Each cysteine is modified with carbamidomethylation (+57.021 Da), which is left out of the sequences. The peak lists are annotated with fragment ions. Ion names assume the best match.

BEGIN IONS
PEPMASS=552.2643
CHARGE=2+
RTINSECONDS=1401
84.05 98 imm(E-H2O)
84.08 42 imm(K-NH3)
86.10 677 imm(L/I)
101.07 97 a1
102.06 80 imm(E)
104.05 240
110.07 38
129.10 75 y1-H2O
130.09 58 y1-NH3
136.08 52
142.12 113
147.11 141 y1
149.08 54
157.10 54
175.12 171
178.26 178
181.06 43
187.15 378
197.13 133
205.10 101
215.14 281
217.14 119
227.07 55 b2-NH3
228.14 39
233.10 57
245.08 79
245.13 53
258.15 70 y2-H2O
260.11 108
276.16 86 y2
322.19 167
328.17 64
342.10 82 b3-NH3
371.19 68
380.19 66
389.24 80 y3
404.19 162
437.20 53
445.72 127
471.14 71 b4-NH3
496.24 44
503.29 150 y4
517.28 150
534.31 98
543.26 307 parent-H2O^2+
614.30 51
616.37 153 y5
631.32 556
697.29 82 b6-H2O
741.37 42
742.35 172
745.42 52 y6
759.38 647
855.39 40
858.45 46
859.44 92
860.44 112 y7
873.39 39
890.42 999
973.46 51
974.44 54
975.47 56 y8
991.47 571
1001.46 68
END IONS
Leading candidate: QDDELNLEK
Match confidence: confident, 99%
Modifications: none
Calculated monoisotopic mass: 1102.5142 Da
Cleavages seen: 8 of 8
Taxon: Homo sapiens
Precursor neutral mass: 1102.514 Da
Stretches of unproven order: none

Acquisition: The specimen is from Homo sapiens. Conditions of this sample: material: cell lysate affinity pull-down; extract: anti-HA pull-down. Protein digestion was performed with trypsin. The instrument was Orbitrap Fusion Lumos, and the fragmentation method was HCD.